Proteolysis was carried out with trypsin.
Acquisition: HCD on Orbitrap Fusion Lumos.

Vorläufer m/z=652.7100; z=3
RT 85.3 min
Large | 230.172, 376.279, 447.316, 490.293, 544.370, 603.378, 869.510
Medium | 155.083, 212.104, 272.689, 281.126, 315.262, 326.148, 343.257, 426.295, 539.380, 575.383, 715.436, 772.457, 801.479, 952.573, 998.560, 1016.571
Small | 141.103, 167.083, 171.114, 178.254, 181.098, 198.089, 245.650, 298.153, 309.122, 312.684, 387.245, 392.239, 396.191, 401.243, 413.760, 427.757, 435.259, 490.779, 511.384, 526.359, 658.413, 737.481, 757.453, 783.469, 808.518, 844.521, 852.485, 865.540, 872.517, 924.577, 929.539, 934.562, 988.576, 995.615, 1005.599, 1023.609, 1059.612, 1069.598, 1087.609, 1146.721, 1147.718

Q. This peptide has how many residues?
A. A total of 16 residues.

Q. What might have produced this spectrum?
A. [TMT6plex]-IM[Oxidation]LPTAGSAPGGNPAK[TMT6plex], probability 99%

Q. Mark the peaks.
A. {"y_1": 376.279, "y_2": 447.316, "y_3": 544.370, "y_3^2+": 272.689, "y_4": 658.413, "y_5": 715.436, "y_6": 772.457, "y_7": 869.510, "y_7^2+": 435.259, "b_1": 343.257, "b_2": 490.293, "b_3": 603.378, "b_5": 801.479, "b_6": 872.517, "b_7": 929.539, "b_8": 1016.571, "b_9": 1087.609, "y_3-H2O": 526.359, "y_7-NH3": 852.485, "b_2-CH4SO": 426.295, "b_3-CH4SO": 539.380, "b_5-CH4SO": 737.481, "b_5-H2O": 783.469, "b_6-CH4SO": 808.518, "b_7-CH4SO": 865.540, "b_8-CH4SO": 952.573, "b_8-H2O": 998.560, "b_9-CH4SO": 1023.609, "b_9-H2O": 1069.598, "a_1": 315.262, "a_3": 575.383, "a_6": 844.521, "a_8": 988.576, "a_9": 1059.612, "PG internal": 155.083, "NP internal": 212.104, "PGGN internal": 326.148, "intact tag": 230.172}

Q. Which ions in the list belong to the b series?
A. b1, b2, b3, b5, b6, b7, b8 and b9.

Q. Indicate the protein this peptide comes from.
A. Probable chemoreceptor glutamine deamidase CheD (cheD, B8FTP6), residues 47 to 62.

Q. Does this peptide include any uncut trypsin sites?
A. No missed cleavages.

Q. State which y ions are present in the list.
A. y1, y2, y3, y4, y5, y6 and y7.